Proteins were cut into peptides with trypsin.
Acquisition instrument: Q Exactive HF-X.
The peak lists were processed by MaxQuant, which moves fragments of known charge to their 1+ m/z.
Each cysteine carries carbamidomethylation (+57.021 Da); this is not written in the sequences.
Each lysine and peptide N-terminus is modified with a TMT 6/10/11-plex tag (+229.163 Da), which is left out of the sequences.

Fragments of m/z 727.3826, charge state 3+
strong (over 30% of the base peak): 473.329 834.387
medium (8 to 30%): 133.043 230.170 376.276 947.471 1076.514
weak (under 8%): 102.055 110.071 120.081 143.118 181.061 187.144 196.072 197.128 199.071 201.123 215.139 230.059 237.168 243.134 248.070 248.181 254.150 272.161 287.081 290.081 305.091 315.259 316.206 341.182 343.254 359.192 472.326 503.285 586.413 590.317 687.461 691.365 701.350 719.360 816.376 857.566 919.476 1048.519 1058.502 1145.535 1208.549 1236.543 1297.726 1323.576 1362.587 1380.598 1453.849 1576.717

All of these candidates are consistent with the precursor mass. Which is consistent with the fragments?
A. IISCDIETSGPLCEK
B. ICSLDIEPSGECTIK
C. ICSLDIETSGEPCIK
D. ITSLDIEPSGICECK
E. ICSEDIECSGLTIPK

Candidate E.

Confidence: near certain
Peak identities:
E immonium 102.06
C(cam) immonium 133.04
internal-LT-CO 187.14
internal-LT-H2O 197.13
internal-LT 215.14
internal-CS-H2O 230.06
whole tag 230.17
y2²⁺ 237.17
internal-IE 243.13
internal-CS 248.07
internal-GLT-H2O 254.15
internal-GLT 272.16
internal-CSG-H2O 287.08
internal-EC 290.08
internal-CSG 305.09
a1 315.26
b1 343.25
internal-SGLT 359.19
y1 376.28
y2 473.33
b2 503.29
y3 586.41
b3 590.32
y4 687.46
a4 691.37
b4-H2O 701.35
b4 719.36
b5-H2O 816.38
b5 834.39
y6 857.57
a6 919.48
b6 947.47
a7 1048.52
b7-H2O 1058.50
b7 1076.51
a8 1208.55
b8 1236.54
b9 1323.58
b10-H2O 1362.59
b10 1380.60
b12-H2O 1576.72